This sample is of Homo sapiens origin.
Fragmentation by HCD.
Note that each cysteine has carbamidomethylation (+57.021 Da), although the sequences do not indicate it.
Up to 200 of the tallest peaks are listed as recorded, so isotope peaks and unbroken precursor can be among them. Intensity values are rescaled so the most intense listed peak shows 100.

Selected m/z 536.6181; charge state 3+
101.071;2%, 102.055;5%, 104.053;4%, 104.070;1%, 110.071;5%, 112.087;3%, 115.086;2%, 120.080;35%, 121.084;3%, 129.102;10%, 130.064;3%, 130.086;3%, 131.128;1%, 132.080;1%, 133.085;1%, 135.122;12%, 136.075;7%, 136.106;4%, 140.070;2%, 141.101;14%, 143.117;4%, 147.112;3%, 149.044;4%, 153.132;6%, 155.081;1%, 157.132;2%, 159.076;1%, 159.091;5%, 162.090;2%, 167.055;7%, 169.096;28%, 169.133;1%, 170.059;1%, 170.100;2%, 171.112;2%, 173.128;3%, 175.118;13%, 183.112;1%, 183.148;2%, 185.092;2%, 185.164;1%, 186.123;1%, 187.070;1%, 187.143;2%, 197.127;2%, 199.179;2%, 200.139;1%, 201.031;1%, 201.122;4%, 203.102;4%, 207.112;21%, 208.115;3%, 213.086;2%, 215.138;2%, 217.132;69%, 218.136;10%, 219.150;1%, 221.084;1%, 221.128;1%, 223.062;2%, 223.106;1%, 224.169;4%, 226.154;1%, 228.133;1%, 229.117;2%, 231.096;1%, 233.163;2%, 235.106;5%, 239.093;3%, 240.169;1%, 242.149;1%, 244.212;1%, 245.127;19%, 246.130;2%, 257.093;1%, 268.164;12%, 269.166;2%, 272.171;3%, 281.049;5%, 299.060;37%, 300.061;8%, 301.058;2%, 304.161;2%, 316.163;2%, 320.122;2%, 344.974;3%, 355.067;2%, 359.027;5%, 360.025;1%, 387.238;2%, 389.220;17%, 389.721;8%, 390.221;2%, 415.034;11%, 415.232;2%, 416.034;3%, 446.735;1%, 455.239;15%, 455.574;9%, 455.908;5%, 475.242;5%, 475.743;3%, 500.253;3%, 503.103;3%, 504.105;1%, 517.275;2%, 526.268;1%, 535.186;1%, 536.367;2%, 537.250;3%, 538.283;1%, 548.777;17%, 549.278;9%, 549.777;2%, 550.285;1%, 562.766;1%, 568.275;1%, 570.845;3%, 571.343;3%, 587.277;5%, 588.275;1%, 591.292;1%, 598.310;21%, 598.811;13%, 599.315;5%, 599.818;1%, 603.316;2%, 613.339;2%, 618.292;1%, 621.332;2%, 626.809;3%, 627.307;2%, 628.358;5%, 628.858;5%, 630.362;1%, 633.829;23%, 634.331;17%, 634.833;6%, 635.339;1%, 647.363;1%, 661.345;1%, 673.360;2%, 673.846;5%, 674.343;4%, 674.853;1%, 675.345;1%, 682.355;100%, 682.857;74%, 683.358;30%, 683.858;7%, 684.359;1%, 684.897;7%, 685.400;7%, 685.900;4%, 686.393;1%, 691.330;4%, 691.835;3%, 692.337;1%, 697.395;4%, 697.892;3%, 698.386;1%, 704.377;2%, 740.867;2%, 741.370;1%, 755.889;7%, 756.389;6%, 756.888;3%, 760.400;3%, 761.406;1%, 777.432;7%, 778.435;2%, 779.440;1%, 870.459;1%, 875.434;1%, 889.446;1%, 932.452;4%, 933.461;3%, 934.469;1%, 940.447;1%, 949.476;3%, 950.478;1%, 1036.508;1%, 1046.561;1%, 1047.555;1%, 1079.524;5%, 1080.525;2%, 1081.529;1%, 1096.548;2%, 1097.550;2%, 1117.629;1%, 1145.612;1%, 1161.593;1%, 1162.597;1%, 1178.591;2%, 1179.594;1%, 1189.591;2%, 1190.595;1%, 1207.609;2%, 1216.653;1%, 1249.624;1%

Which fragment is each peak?
175.118 y1 +R, 304.161 y2 +E, 630.362 y5 +LGR, 777.432 y6 +F, 389.220 y6^2+, 446.735 y7^2+ +D, 949.476 y8 +G, 475.242 y8^2+, 1096.548 y9 +F, 548.777 y9^2+, 598.310 y10^2+ +V, 633.829 y11^2+ +A, 682.355 y12^2+ +P, 455.239 y12^3+, 755.889 y13^2+ +F, 245.127 b2 +PF, 500.253 y4-NH3, 613.339 y5-NH3, 760.400 y6-NH3, 875.434 y7-NH3, 932.452 y8-NH3, 1079.524 y9-NH3, 1178.591 y10-NH3, 1249.624 y11-NH3, 673.846 y12-NH3^2+, 217.132 a2, 141.101 internal-PA-CO, 143.117 internal-AV-CO, 169.096 internal-PA, 171.112 internal-AV, 268.164 internal-PAV, 316.163 internal-FPA, 320.122 internal-FGD, 415.232 internal-FPAV, 587.277 internal-PAVFGD, 102.055 E immonium, 112.087 R-NH3 immonium, 120.080 F immonium, 121.084 F immonium M+1, 170.100 internal-PA M+1, 218.136 a2 M+1, 246.130 b2 M+1, 269.166 internal-PAV M+1, 389.721 y6^2+ M+1, 390.221 y6^2+ M+2, 455.574 y12^3+ M+1, 455.908 y12^3+ M+2, 475.743 y8^2+ M+1, 549.278 y9^2+ M+1, 549.777 y9^2+ M+2, 588.275 internal-PAVFGD M+1, 598.811 y10^2+ M+1, 599.315 y10^2+ M+2, 599.818 y10^2+ M+3, 634.331 y11^2+ M+1, 634.833 y11^2+ M+2, 635.339 y11^2+ M+3, 674.343 y12-NH3^2+ M+1, 682.857 y12^2+ M+1, 683.358 y12^2+ M+2, 683.858 y12^2+ M+3, 756.389 y13^2+ M+1, 756.888 y13^2+ M+2, 761.406 y6-NH3 M+1, 778.435 y6 M+1, 779.440 y6 M+2, 933.461 y8-NH3 M+1, 934.469 y8-NH3 M+2, 950.478 y8 M+1, 1080.525 y9-NH3 M+1, 1081.529 y9-NH3 M+2, 1097.550 y9 M+1, 1179.594 y10-NH3 M+1

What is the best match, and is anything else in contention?
PFPAVFGDFLGRER
Chance of being right: 0.99